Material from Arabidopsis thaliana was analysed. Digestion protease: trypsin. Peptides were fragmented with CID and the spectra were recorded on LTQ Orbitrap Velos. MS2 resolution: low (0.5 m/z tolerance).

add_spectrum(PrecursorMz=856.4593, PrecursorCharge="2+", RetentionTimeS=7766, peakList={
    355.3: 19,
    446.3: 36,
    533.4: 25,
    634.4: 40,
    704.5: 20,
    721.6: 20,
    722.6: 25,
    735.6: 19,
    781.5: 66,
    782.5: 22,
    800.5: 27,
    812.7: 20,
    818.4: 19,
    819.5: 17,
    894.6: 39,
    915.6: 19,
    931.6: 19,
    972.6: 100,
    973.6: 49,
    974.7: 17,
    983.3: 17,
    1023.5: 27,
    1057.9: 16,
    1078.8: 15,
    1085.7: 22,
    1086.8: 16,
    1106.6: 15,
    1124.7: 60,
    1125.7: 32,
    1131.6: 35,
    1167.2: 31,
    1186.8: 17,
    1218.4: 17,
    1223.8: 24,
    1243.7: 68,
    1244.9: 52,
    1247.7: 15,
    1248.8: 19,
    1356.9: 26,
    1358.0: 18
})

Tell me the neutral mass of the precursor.
1710.904 Da; that is (m/z − 1.00728) times 2.

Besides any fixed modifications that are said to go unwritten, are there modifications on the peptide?
No reportable modification.

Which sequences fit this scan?
NINFVTELFTSGTLR
Estimated probability: 99%

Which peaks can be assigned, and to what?
  446.3 y4
  533.4 y5 +S
  634.4 y6 +T
  781.5 y7 +F
  894.6 y8 +L
  1023.5 y9 +E
  1124.7 y10 +T
  1223.8 y11 +V
  818.4 b7
  931.6 b8 +L
  1078.8 b9 +F
  1106.6 y10-18
  800.5 b7-18
  1248.8 b11-18
  782.5 y7 isotope
  1125.7 y10 isotope

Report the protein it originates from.
Serine/threonine-protein kinase WNK1 (WNK1, Q9CAV6), residues 99 to 113 (not unique: other genes encoding it, 1).

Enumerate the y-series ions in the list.
y4, y5, y6, y7, y8, y9, y10 and y11.